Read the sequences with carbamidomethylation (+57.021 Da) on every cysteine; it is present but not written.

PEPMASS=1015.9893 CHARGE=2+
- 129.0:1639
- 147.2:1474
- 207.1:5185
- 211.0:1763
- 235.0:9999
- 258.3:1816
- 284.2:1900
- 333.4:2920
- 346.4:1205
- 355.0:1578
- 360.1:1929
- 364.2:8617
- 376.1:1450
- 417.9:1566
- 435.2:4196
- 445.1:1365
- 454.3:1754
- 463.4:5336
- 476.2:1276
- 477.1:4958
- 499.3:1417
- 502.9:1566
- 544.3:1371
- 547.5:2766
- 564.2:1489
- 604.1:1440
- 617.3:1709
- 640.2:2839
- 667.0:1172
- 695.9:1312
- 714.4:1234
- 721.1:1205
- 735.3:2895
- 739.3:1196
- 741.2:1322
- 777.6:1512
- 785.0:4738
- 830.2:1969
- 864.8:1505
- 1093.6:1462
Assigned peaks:
- y1-H2O, 129.0
- y1, 147.2
- a2, 207.1
- b2, 235.0
- b3, 364.2
- a4, 435.2
- b4-H2O, 445.1
- b4, 463.4
- y5, 477.1
- b5-H2O, 544.3
- y10^2, 547.5
- y6, 640.2
- y13^2, 735.3
- y7, 739.3
- y14^2, 785.0
- y10, 1093.6
Proposed peptide: SFEVVFNDPEKVYGSGEK
Confidence in the match: 99%
Not ruled out: none close
Mods: none
Theoretical neutral mass: 2029.9633 Da
Matched intensity: 61%
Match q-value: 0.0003

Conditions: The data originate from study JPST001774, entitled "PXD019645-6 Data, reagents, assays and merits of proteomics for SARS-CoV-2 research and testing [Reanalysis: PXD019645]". Cleavage enzyme: trypsin. Spectra from Orbitrap Fusion Lumos. The fragment scans are low resolution (about ±0.5 m/z).